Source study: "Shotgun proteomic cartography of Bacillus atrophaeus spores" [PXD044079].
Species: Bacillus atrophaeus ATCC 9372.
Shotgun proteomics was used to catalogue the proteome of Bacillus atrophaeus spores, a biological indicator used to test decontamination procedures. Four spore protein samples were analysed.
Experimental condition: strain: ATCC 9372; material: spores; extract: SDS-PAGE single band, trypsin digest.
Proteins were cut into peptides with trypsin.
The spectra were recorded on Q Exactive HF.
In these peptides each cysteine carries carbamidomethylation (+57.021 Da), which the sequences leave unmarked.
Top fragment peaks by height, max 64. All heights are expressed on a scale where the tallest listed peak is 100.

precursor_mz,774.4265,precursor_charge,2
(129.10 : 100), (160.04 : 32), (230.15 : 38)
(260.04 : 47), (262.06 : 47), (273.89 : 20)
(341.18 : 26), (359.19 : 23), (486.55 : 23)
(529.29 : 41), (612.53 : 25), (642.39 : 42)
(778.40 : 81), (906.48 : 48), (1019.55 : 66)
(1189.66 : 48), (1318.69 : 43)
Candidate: TKEAVLQAGFQVEK - good
Elemental formula: C69H114N18O22 | Theoretical neutral mass: 1546.8355 Da | Share of listed intensity explained: 74% | Species: Bacillus atrophaeus | Residues whose order the peaks leave open: T1-K2, A4-V5, A8-K14
Explained peaks: 778.40 = y7; 906.48 = y8; 1019.55 = y9; 1189.66 = y11; 1318.69 = y12; 230.15 = b2; 359.19 = b3; 529.29 = b5; 642.39 = b6; 129.10 = y1-H2O; 341.18 = b3-H2O